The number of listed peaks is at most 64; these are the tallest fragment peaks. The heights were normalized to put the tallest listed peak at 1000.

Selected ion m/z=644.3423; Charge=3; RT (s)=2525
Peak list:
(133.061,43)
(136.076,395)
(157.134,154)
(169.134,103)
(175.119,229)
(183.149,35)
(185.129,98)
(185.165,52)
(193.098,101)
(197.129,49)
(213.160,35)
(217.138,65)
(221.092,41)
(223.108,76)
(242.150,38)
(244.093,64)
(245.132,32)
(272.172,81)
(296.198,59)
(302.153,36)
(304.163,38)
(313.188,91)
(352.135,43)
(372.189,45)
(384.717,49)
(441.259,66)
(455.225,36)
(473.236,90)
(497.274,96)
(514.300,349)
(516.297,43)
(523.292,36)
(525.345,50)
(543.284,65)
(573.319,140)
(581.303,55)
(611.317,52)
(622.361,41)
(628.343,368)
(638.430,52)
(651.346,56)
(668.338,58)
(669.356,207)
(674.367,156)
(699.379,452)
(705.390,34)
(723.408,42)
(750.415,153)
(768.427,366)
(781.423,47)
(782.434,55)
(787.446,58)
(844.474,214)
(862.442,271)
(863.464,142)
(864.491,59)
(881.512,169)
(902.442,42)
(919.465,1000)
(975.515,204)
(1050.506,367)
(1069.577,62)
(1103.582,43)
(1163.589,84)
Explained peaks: -
Rank 1: unknown

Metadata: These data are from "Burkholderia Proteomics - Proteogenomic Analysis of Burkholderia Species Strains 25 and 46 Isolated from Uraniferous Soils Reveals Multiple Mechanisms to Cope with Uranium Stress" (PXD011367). Source organism: Burkholderia sp. H5.7(2011). The sample: strain: SRS-46; genome: SAMN08567954; material: cells; treatment: untreated (no uranium); dose: 0 µM uranium; time: 1 day; medium: 4 M medium with 0.04% yeast extract. Enzyme: trypsin. Measured on Q Exactive.